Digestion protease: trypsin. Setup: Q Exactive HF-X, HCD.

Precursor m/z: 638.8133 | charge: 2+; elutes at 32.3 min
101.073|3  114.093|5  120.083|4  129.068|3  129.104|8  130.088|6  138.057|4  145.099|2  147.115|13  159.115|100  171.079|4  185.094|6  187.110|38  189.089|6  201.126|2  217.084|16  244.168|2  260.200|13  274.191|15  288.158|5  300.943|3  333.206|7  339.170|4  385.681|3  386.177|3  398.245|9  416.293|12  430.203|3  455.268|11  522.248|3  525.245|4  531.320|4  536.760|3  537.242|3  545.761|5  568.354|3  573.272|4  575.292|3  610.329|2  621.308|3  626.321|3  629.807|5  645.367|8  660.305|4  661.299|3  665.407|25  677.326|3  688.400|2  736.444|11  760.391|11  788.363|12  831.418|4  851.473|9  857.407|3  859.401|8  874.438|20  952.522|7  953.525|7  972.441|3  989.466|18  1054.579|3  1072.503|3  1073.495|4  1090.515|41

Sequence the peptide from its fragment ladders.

The precursor m/z of 638.8133 at charge 2+ translates to a neutral mass of 1275.612 Da.

Reading from the C-terminal end, the y series starts at water plus a proton (19.018):
y1 147.115: +128.097 = K
y2 260.200: +113.085 = L/I
y 416.293: +156.093 = maybe R, or G + V; order not shown
y 531.320: +115.027 = D
y 645.367: +114.047 = N
y 760.391: +115.024 = D
y 874.438: +114.047 = N
y 989.466: +115.028 = D
y 1090.515: +101.049 = T
How far from the last y ion to MH+? 186.10 = maybe S + V; order not shown

Beginning at a proton (1.007), read the b ions from the N-terminus:
b2 187.110: +186.103 = maybe S + V; order not shown
b3 288.158: +101.048 = T

Together the steps give [186.103]TDNDND[156.093]LK, with each open stretch written as its mass. L stands for leucine or isoleucine, which have the same mass.

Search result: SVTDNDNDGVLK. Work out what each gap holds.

SV accounts for the 186.103 gap (calc. 186.100).
GV accounts for the 156.093 gap (calc. 156.090).
Whole peptide: calculated 1275.594 Da, measured 1275.612.

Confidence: 99%
Matched peaks:
159.12	a2+
1090.52	y10+
187.11	b2+
874.44	y8+
989.47	y9+
217.08	internal TD
147.12	y1+
260.20	y2+
416.29	y4+
760.39	y7+
645.37	y6+
129.10	y1-H2O+
189.09	internal TD-CO
130.09	y1-NH3+
629.81	p-H2O++
288.16	b3+
545.76	y10++
531.32	y5+
1073.50	y10-NH3+
536.76	y10-H2O++
972.44	y9-NH3+
1072.50	y10-H2O+
857.41	y8-NH3+
201.13	internal VT
Likely co-fragmented peptide: SVRDDSQATTDAPLGPGPK/3 at m/z 637.99, with y2+ 244.17, y4+ 398.25, y5+ 455.27, y6+ 568.35, b5+ 573.27, b6+ 660.31, y7+ 665.41, y8+ 736.44, b7+ 788.36, y9+ 851.47, b8+ 859.40, y10+ 952.52